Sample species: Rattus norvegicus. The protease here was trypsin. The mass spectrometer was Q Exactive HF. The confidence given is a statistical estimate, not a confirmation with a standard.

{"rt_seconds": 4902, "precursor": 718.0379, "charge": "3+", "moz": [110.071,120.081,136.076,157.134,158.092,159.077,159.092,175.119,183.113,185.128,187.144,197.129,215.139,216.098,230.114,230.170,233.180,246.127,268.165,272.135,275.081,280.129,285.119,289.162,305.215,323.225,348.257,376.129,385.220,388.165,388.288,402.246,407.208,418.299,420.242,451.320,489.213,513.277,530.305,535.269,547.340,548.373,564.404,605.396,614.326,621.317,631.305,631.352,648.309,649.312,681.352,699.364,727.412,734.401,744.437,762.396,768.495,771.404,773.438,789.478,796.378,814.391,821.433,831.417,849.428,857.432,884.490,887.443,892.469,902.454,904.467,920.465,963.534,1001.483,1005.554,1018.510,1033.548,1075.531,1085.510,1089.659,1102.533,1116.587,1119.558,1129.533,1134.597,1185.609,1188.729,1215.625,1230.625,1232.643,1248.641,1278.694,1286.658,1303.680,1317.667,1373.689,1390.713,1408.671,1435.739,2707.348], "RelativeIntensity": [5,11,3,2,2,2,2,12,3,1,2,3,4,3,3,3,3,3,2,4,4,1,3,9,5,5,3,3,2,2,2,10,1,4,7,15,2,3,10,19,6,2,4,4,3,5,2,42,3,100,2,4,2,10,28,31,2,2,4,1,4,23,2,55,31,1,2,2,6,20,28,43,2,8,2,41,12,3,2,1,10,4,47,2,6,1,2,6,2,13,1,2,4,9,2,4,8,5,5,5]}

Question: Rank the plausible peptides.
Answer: (+304.21)-DDNISALTNC(+57.02)ITQLNR (0.99)

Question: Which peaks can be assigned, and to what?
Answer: internal-AL-28 157.13; y1-17 158.09; internal-SA 159.08; y1 175.12; internal-AL 185.13; internal-LT-28 187.14; internal-LT-18 197.13; internal-LT 215.14; internal-TN 216.10; internal-TQ 230.11; y2-17 272.14; internal-NC(+57.02) 275.08; y2 289.16; cleaved tag 305.22; internal-TNC(+57.02) 376.13; y3-17 385.22; internal-NC(+57.02)I 388.17; y3 402.25; b1 420.24; internal-LTNC(+57.02) 489.21; y4-17 513.28; y4 530.31; b2 535.27; y5-17 614.33; a3 621.32; b3-18 631.31; y5 631.35; b3 649.31; y6-17 727.41; a4 734.40; y6 744.44; b4 762.40; a5 821.43; b5-18 831.42; b5 849.43; y7-17 887.44; a6 892.47; b6-18 902.45; y7 904.47; b6 920.47; y8-17 1001.48; a7 1005.55; y8 1018.51; b7 1033.55; y9-17 1102.53; b8-18 1116.59; y9 1119.56; b8 1134.60; y10-17 1215.63; b9-18 1230.63; y10 1232.64; b9 1248.64; y11-17 1286.66; y11 1303.68; y12-17 1373.69; y12 1390.71; b10 1408.67

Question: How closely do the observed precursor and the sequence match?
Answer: theoretical_mz=718.0378; error=+0.2 ppm.

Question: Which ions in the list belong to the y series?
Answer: y1, y2, y3, y4, y5, y6, y7, y8, y9, y10, y11 and y12.

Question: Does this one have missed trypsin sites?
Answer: No site was missed.